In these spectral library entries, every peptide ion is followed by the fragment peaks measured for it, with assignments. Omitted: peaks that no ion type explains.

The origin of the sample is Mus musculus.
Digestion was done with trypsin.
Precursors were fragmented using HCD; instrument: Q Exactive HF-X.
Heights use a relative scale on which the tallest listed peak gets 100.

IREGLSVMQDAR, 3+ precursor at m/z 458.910
246.156 ... 100% "y2"
620.281 ... 73% "y5"
175.119 ... 70% "y1"
489.241 ... 62% "y4"
104.053 ... 57% "imm. M"
638.367 ... 55% "b6-H2O"
656.372 ... 53% "b6"
727.446 ... 36% "a7"
755.440 ... 30% "b7"
361.182 ... 29% "y3"
569.343 ... 17% "b5"
201.124 ... 15% "int LS"
310.646 ... 7% "y5²⁺"
Probability: 0.99

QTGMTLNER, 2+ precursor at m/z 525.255
175.119 ... 100% "y1"
516.251 ... 92% "precursor-H2O²⁺"
86.097 ... 82% "imm. L/I"
632.336 ... 81% "y5"
820.398 ... 65% "y7"
531.290 ... 50% "y4"
418.205 ... 46% "y3"
84.045 ... 40% "imm. E-H2O"
212.103 ... 36% "b2-H2O"
87.056 ... 14% "imm. N"
921.447 ... 13% "y8"
74.061 ... 13% "imm. T"
304.161 ... 11% "y2"
763.377 ... 10% "y6"
Probability: 0.99

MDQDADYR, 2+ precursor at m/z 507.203
338.182 ... 100% "y2"
104.053 ... 89% "imm. M"
175.119 ... 46% "y1"
136.076 ... 31% "imm. Y"
84.045 ... 30% "imm. Q-NH3"
101.071 ... 30% "imm. Q"
882.359 ... 28% "y7"
639.272 ... 27% "y5"
767.331 ... 25% "y6"
247.075 ... 20% "b2"
219.080 ... 19% "a2"
524.248 ... 19% "y4"
750.303 ... 13% "y6-NH3"
453.209 ... 9% "y3"
88.040 ... 7% "imm. D"
321.156 ... 6% "y2-NH3"
Probability: 0.99